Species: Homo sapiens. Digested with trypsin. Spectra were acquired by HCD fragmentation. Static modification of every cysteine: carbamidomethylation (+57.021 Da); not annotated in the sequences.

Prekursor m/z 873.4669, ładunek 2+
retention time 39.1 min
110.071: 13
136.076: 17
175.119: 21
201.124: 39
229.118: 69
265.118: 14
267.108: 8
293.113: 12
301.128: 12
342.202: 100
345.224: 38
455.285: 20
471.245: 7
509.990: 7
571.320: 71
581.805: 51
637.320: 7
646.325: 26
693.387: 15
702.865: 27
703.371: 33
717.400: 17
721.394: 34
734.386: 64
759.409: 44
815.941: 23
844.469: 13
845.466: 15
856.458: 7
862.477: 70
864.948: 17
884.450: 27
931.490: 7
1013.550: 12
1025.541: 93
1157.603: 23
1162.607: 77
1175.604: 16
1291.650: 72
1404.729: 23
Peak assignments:
* 175.12 = y1
* 345.22 = y3
* 571.32 = y5
* 734.39 = y6
* 862.48 = y7
* 1025.54 = y8
* 1162.61 = y9
* 581.81 = y9(2+)
* 1291.65 = y10
* 646.33 = y10(2+)
* 1404.73 = y11
* 702.87 = y11(2+)
* 759.41 = y12(2+)
* 815.94 = y13(2+)
* 229.12 = b2
* 342.20 = b3
* 455.29 = b4
* 721.39 = b6
* 884.45 = b7
* 1175.60 = b9
* 844.47 = y7-H2O
* 637.32 = y10-H2O(2+)
* 703.37 = b6-H2O
* 1157.60 = b9-H2O
* 201.12 = a2
* 856.46 = a7
* 864.95 = prec-NH3(2+)
* 267.11 = int. EH
* 301.13 = int. HY
* 110.07 = immonium H
* 136.08 = immonium Y
Suggested sequence: DILIEHYKYPEGIR 99%
Elemental formula: C81H124N20O23
Monoisotopic mass: 1744.9148 Da
Intensity explained: 92%